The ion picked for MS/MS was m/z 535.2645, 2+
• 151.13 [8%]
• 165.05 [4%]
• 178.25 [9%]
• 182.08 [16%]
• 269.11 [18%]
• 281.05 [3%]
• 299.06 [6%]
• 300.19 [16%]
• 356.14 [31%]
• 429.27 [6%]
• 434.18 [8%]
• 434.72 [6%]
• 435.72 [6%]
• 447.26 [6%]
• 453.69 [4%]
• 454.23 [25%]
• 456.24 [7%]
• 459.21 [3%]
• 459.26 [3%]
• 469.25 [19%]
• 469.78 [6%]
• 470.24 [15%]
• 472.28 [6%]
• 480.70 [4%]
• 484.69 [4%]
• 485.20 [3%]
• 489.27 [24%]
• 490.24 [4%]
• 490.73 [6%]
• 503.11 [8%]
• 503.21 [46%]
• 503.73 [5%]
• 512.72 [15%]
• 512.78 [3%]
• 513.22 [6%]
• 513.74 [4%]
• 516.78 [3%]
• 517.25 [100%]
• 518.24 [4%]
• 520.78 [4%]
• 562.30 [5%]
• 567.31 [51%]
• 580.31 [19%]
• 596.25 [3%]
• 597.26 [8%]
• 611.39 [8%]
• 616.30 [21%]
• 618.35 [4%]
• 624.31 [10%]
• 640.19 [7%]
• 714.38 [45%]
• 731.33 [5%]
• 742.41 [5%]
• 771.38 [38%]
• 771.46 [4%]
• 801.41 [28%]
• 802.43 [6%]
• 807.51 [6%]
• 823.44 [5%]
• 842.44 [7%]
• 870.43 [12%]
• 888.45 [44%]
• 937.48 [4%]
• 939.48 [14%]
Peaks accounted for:
  182.08 y1
  269.11 y2
  356.14 y3
  503.21 y4
  616.30 y5
  731.33 y6
  454.23 b5
  567.31 b6
  714.38 b7
  801.41 b8
  888.45 b9
  485.20 y4-H2O
  870.43 b9-H2O
Best candidate: APVADIFSSY
Posterior probability: 0.99
Lower-ranked matches: none close
Modifications: none
Elemental formula: C50H72N10O16
Error: +1.6 ppm
Matched intensity: 41%
Cleavages seen: 6 of 9
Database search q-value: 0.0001
Source protein: Integrin alpha-IIb (ITGA2B, P08514)
Protein positions: 229-238
Precursor neutral mass: 1068.514 Da

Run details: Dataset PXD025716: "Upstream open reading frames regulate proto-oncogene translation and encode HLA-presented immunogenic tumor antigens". The sample was obtained from Homo sapiens. Immunopeptidome study searching for HLA class I ligands derived from upstream open reading frames (uORFs) in malignant and benign tissues to find tumor-associated antigens. This deposit holds only benign CD34-enriched hematopoietic progenitor cells from five donors, each measured in 3 to 5 technical replicate injections. Conditions of this sample: material: CD34-enriched hematopoietic progenitor cells from mobilized blood; clinical group: benign (no hematological malignancy); extract: HLA class I peptides (W6/32 immunoaffinity); method: nano-LC-MS/MS, Orbitrap Fusion Lumos, CID, positive. Digestion enzyme: none used. MS/MS fragmentation: CID.